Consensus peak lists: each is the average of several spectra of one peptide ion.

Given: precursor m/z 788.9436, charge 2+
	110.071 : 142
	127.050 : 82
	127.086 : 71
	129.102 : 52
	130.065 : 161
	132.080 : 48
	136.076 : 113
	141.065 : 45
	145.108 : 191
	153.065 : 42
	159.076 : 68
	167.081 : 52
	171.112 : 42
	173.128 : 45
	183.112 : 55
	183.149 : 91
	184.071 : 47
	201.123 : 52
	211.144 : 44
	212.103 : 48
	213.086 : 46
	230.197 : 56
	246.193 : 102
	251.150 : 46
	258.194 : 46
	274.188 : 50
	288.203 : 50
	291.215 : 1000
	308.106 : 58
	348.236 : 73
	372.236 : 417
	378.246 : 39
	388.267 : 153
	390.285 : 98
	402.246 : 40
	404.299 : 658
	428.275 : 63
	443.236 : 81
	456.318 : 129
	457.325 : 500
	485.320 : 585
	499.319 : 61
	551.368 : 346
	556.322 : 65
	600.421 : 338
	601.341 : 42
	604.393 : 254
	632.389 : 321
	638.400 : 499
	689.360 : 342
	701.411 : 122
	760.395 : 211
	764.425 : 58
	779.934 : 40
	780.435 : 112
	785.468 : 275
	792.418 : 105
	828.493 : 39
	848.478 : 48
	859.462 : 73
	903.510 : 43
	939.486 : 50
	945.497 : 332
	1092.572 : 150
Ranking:
- (+144.10)-LNLFC(+57.02)FSFLK(+144.10) (very high)
Mods: an iTRAQ 4-plex tag on the N-terminus, carbamidomethylation on C5 and an iTRAQ 4-plex tag on K10
Molecular formula: C71[13C]6H117N15[15N]2O16S
Calculated monoisotopic mass: 1575.8727 Da
Explained intensity: 63%
Bonds covered: 9 of 9
Order taken from the database: none
Assignments:
tag ion: 145.108
a1: 230.197
b1: 258.194
y1-NH3: 274.188
y1: 291.215
internal-FC(+57.02): 308.106
b2: 372.236
y2: 404.299
a3: 457.325
b3: 485.320
y3: 551.368
a4: 604.393
b4: 632.389
y4: 638.400
a5: 764.425
parent-H2O²⁺: 779.934
parent-NH3²⁺: 780.435
y5: 785.468
b5: 792.418
b6: 939.486
y6: 945.497
y7: 1092.572

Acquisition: Organism(s): Plasmodium falciparum. Fragmentation: HCD.